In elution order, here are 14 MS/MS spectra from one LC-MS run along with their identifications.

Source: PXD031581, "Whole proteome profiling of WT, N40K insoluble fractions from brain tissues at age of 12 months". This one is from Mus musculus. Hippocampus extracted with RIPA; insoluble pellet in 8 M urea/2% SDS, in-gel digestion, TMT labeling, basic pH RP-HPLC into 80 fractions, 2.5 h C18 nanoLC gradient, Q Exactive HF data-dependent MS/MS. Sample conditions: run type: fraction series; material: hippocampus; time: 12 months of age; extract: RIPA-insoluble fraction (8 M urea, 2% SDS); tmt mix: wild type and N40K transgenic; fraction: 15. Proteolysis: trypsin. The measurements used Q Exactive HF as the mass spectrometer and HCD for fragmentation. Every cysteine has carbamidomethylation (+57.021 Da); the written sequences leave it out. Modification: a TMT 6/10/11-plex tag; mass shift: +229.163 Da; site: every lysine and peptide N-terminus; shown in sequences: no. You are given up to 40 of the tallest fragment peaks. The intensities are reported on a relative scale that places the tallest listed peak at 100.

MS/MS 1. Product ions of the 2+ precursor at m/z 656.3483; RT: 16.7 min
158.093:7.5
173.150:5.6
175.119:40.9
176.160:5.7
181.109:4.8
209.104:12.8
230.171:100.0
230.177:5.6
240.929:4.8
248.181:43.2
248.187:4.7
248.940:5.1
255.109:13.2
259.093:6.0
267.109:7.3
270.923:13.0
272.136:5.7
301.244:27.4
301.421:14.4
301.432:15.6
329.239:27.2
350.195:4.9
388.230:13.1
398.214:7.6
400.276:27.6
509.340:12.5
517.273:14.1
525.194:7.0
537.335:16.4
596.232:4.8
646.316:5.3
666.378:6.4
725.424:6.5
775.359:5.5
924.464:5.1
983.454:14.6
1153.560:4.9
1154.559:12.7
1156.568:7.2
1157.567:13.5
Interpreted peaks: {"y1 +R": 175.119, "y3 +VN": 388.230, "y4 +E": 517.273, "y5 +E": 646.316, "y6 +E": 775.359, "y8 +AH": 983.454, "b1 +V": 329.239, "b2 +A": 400.276, "b3 +H": 537.335, "b4 +E": 666.378, "b5++ +E": 398.214, "b6 +E": 924.464, "y1-NH3": 158.093, "y2-NH3": 272.136, "a1": 301.244, "a3": 509.340, "int. AH-CO": 181.109, "int. AH": 209.104, "int. EE": 259.093, "int. HE": 267.109, "int. HEEE": 525.194, "whole tag": 230.171}
Matches:
  VAHEEEVNR: 99%
Taxon: Mus musculus

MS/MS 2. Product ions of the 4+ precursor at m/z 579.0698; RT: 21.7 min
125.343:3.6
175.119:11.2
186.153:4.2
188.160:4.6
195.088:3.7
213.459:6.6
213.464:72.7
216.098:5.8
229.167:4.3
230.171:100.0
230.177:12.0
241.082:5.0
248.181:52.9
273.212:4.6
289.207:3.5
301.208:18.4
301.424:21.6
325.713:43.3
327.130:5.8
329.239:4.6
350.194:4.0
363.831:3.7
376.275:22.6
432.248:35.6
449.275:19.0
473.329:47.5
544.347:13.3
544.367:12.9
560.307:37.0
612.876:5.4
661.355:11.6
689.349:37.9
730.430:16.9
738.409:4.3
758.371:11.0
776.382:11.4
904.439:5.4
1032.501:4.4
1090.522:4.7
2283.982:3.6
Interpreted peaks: {"y1 +K": 376.275, "y2 +P": 473.329, "y3 +A": 544.367, "y5 +GE": 730.430, "y6++ +K": 544.347, "y7++ +H": 612.876, "b1 +A": 301.208, "b2 +M": 432.248, "b3 +Q": 560.307, "b4 +E": 689.349, "b5 +S": 776.382, "b6 +Q": 904.439, "b7 +Q": 1032.501, "b5-H2O": 758.371, "a1": 273.212, "a4": 661.355, "int. GH": 195.088, "int. SQ": 216.098, "whole tag": 230.171}
Matches:
  AMQESQQGHKGEAPK: 99%
Taxon: Mus musculus

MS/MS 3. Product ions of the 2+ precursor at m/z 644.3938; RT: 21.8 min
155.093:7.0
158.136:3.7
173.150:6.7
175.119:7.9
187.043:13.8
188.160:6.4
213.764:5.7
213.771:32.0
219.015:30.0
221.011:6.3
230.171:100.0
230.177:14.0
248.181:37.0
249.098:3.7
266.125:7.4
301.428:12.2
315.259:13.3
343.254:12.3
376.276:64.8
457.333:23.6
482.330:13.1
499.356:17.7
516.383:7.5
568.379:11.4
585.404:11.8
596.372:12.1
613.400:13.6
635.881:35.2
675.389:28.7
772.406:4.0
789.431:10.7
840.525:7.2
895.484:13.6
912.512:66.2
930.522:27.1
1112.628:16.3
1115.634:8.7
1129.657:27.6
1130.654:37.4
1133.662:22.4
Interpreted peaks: {"y1 +K": 376.276, "y4 +PSD": 675.389, "y5 +N": 789.431, "b1 +L": 343.254, "b2 +R": 499.356, "b3 +N": 613.400, "b6 +PSD": 912.512, "y5-NH3": 772.406, "b2-NH3": 482.330, "b3-NH3": 596.372, "b6-NH3": 895.484, "a1": 315.259, "a3": 585.404, "precursor-NH3++": 635.881, "whole tag": 230.171}
Matches:
  LRNPSDK: 95%
Taxon: Mus musculus

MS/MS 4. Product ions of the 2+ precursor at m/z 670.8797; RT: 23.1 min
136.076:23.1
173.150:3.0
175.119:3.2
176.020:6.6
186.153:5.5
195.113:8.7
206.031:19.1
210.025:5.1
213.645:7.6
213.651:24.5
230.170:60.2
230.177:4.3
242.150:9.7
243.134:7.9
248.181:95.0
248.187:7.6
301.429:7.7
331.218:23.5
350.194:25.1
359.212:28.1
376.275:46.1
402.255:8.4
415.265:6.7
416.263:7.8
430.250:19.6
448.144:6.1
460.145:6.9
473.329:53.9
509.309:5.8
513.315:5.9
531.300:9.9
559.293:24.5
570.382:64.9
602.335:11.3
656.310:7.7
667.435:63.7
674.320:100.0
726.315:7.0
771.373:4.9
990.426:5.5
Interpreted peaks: {"y1 +K": 376.275, "y2 +P": 473.329, "y3 +P": 570.382, "y4 +P": 667.435, "b1 +E": 359.212, "b2 +A": 430.250, "b3 +E": 559.293, "b4 +D": 674.320, "b5 +P": 771.373, "b4-H2O": 656.310, "a1": 331.218, "a2": 402.255, "a3": 531.300, "int. PP": 195.113, "whole tag": 230.170}
Matches:
  EAEDPPPK: 99%
Taxon: Mus musculus

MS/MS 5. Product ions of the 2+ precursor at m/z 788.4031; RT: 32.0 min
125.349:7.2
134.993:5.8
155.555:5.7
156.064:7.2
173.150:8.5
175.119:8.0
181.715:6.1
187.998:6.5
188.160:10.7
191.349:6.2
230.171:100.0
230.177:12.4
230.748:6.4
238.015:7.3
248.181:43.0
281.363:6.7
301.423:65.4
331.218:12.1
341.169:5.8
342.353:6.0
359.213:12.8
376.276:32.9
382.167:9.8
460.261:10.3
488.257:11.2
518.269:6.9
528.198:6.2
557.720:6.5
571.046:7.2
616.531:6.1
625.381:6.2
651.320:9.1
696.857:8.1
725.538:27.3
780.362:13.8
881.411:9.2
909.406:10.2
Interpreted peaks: {"y1 +K": 376.276, "b1 +E": 359.213, "b2 +E": 488.257, "b3 +Y": 651.320, "b4 +E": 780.362, "b5 +E": 909.406, "a1": 331.218, "a2": 460.261, "a5": 881.411, "whole tag": 230.171}
Matches:
  EEYEEYQK: 98%

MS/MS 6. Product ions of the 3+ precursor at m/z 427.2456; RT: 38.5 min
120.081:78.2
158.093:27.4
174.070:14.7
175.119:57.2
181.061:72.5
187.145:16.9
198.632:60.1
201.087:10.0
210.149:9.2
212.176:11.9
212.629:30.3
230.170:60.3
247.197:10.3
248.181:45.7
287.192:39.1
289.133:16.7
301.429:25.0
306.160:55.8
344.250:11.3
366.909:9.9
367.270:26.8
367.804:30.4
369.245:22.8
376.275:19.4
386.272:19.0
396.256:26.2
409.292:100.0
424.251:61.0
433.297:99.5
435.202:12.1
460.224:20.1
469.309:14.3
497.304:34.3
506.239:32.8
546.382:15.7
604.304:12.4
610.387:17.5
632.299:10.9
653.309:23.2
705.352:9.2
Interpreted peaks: {"y1 +R": 175.119, "y2 +M": 306.160, "y3 +E": 435.202, "y4 +A": 506.239, "y5 +F": 653.309, "b1 +R": 386.272, "y1-NH3": 158.093, "y2-NH3": 289.133, "b2-NH3": 497.304, "b3-NH3": 610.387, "imm F": 120.081, "whole tag": 230.170}
Matches:
  RQLFAEMR: 99%
Taxon: Mus musculus

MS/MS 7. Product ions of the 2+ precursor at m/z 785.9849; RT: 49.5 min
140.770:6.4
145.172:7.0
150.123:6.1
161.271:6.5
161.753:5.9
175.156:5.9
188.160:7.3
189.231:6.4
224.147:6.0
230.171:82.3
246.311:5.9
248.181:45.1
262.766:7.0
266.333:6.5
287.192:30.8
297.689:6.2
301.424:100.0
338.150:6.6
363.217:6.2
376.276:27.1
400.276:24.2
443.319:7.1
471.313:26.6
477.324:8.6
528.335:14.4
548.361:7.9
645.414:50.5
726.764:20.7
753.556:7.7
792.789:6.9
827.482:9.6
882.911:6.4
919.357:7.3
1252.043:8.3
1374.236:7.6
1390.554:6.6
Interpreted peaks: {"y1 +K": 376.276, "y2 +T": 477.324, "y3 +A": 548.361, "y4 +P": 645.414, "b1 +G": 287.192, "b2 +L": 400.276, "b3 +A": 471.313, "b4 +G": 528.335, "b7 +PTT": 827.482, "a3": 443.319, "whole tag": 230.171}
Matches:
  GLAGPTTVPATK: 99%
Taxon: Mus musculus

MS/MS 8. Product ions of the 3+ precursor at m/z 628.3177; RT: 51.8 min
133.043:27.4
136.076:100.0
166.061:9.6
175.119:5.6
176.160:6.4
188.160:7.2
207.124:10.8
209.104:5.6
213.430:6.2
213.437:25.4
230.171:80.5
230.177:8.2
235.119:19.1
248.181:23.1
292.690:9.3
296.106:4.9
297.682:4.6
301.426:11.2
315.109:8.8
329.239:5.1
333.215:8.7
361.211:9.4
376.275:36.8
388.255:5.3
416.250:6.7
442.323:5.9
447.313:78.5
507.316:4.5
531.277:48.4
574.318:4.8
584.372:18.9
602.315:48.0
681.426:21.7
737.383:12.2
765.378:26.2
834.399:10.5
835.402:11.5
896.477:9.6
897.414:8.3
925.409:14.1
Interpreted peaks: {"y1 +K": 376.275, "y2 +A": 447.313, "y3 +H": 584.372, "y3++": 292.690, "y4 +P": 681.426, "b1 +W": 416.250, "b2 +D": 531.277, "b3 +A": 602.315, "b4 +Y": 765.378, "b5 +C": 925.409, "a1": 388.255, "a3": 574.318, "a4": 737.383, "a5": 897.414, "int. PH-CO": 207.124, "int. HA": 209.104, "int. PH": 235.119, "imm C(cam)": 133.043, "imm Y": 136.076, "whole tag": 230.171}
Matches:
  WDAYCYNPHAK: 99%
Taxon: Mus musculus

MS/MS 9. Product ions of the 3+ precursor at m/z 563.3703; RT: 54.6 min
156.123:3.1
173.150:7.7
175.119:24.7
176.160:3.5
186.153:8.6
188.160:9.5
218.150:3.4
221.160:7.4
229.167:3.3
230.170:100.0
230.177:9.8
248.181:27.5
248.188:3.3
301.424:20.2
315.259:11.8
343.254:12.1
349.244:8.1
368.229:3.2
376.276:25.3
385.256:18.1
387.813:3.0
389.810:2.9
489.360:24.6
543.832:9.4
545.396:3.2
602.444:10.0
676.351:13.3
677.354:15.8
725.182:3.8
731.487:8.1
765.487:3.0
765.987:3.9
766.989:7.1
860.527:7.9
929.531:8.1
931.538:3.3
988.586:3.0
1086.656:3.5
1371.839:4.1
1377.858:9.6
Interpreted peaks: {"y1 +K": 376.276, "y2 +L": 489.360, "y3 +I": 602.444, "y4 +E": 731.487, "y5 +E": 860.527, "y6 +Q": 988.586, "b1 +I": 343.254, "b5": 1086.656, "b5++": 543.832, "a1": 315.259, "whole tag": 230.170}
Matches:
  IKQEEILK: 99%
Taxon: Mus musculus

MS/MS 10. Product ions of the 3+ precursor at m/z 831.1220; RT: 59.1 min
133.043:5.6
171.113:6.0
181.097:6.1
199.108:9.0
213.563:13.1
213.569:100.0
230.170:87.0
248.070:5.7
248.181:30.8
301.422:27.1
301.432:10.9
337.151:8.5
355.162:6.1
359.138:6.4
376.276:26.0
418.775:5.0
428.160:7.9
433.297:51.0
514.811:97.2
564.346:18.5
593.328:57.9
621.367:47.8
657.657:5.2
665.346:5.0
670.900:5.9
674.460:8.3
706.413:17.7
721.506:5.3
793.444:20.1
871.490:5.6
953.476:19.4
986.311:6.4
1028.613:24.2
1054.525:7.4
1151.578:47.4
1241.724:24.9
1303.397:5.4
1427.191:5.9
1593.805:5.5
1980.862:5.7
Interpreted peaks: {"y1 +K": 376.276, "y2 +G": 433.297, "y3 +C": 593.328, "y4 +L": 706.413, "y5 +S": 793.444, "y6 +C": 953.476, "y7 +T": 1054.525, "y8 +P": 1151.578, "b2 +SK": 674.460, "b6": 1028.613, "b6++": 514.811, "b7++ +V": 564.346, "b8 +N": 1241.724, "b8++": 621.367, "b9++ +V": 670.900, "int. PT-CO": 171.113, "int. PT-H2O": 181.097, "int. PT": 199.108, "int. CS": 248.070, "int. PAAD": 355.162, "int. PTC": 359.138, "imm C(cam)": 133.043, "whole tag": 230.170}
Matches:
  SKPAADVNVPTCSLCGK: 90%
Taxon: Mus musculus

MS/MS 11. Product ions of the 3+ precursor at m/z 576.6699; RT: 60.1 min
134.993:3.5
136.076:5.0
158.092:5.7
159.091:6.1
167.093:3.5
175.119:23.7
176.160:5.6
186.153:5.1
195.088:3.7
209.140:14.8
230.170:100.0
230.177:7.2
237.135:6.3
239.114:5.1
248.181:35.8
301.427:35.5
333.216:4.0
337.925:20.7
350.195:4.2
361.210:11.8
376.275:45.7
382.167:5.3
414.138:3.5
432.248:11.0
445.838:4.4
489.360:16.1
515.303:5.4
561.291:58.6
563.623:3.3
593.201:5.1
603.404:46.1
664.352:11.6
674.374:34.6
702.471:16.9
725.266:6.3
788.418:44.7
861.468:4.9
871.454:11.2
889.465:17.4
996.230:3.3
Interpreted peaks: {"y1 +K": 376.275, "y2 +I": 489.360, "y3 +N": 603.404, "y4 +V": 702.471, "b1 +M": 361.210, "b2 +A": 432.248, "b3 +E": 561.291, "b4 +L": 674.374, "b5 +N": 788.418, "b6 +T": 889.465, "b6-H2O": 871.454, "a1": 333.216, "a6": 861.468, "int. HV-CO": 209.140, "int. HV": 237.135, "int. TH": 239.114, "whole tag": 230.170}
Matches:
  MAELNTHVNIK: 99%
Taxon: Mus musculus

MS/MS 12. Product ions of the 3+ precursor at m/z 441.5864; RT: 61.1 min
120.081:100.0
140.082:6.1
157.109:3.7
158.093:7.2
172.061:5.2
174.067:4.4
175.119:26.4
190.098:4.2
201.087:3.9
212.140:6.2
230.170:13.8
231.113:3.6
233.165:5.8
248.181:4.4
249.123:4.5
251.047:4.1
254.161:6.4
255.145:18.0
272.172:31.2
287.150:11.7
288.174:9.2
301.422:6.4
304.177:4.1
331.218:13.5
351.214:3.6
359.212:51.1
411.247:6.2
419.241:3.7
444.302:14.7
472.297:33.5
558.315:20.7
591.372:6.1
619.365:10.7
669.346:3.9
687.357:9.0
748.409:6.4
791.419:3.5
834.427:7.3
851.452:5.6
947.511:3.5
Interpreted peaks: {"y1 +R": 175.119, "y2 +P": 272.172, "y4++ +FR": 288.174, "y6 +FE": 851.452, "b1 +E": 359.212, "b2 +L": 472.297, "b3 +F": 619.365, "b4 +E": 748.409, "y1-H2O": 157.109, "y1-NH3": 158.093, "y2-H2O": 254.161, "y2-NH3": 255.145, "y3-NH3": 411.247, "y4-NH3": 558.315, "y5-NH3": 687.357, "y6-NH3": 834.427, "y7-NH3": 947.511, "a1": 331.218, "a2": 444.302, "a3": 591.372, "int. FR": 304.177, "imm F": 120.081, "whole tag": 230.170}
Matches:
  ELFEFRPR: 99%
Taxon: Mus musculus

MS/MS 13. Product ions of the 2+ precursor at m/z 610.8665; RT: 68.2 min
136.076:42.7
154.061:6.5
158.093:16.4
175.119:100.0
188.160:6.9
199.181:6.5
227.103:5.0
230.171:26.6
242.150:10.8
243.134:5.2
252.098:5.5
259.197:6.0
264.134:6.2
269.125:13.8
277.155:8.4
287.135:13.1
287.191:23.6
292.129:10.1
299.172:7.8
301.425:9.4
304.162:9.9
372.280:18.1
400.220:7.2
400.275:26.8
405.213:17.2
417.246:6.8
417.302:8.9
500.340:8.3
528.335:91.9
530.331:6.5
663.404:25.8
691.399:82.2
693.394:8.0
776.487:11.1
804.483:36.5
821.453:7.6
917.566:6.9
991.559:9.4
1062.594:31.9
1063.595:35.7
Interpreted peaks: {"y1 +R": 175.119, "y2 +E": 304.162, "y3 +I": 417.246, "y4 +L": 530.331, "y5 +Y": 693.394, "y6 +Q": 821.453, "b1 +G": 287.191, "b2 +I": 400.275, "b3 +Q": 528.335, "b4 +Y": 691.399, "b5 +L": 804.483, "b6 +I": 917.566, "y1-NH3": 158.093, "y2-NH3": 287.135, "y3-NH3": 400.220, "a1": 259.197, "a2": 372.280, "a3": 500.340, "a4": 663.404, "a5": 776.487, "int. IQ": 242.150, "int. IE": 243.134, "int. QY-CO": 264.134, "int. YL": 277.155, "int. QY": 292.129, "int. IQY": 405.213, "imm Y": 136.076, "whole tag": 230.171}
Matches:
  GIQYLIER: 99%

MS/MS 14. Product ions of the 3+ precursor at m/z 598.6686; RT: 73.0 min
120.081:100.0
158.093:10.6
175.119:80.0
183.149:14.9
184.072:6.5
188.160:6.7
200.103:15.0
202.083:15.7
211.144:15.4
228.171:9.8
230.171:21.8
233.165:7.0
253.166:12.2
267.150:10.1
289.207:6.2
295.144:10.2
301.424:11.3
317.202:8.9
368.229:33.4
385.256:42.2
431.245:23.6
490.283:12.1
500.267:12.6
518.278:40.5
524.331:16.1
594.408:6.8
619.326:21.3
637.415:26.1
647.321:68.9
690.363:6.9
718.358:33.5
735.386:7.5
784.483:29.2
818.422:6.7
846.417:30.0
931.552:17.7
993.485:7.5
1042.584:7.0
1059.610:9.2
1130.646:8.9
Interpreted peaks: {"y1 +R": 175.119, "y3 +PL": 385.256, "b1 +S": 317.202, "b2 +N": 431.245, "b3 +S": 518.278, "b4 +E": 647.321, "b5 +A": 718.358, "b6 +Q": 846.417, "b7 +F": 993.485, "y1-NH3": 158.093, "y3-NH3": 368.229, "y4-NH3": 524.331, "y5-NH3": 637.415, "y6-NH3": 784.483, "y7-NH3": 931.552, "y8-NH3": 1059.610, "y9-NH3": 1130.646, "b3-H2O": 500.267, "a1": 289.207, "a3": 490.283, "a4": 619.326, "a5": 690.363, "a6": 818.422, "int. PL-CO": 183.149, "int. NS-H2O": 184.072, "int. AQ": 200.103, "int. NS": 202.083, "int. PL": 211.144, "int. FF-CO": 267.150, "int. FF": 295.144, "imm F": 120.081, "whole tag": 230.171}
Matches:
  SNSEAQFFLRPLR: 99%
Taxon: Mus musculus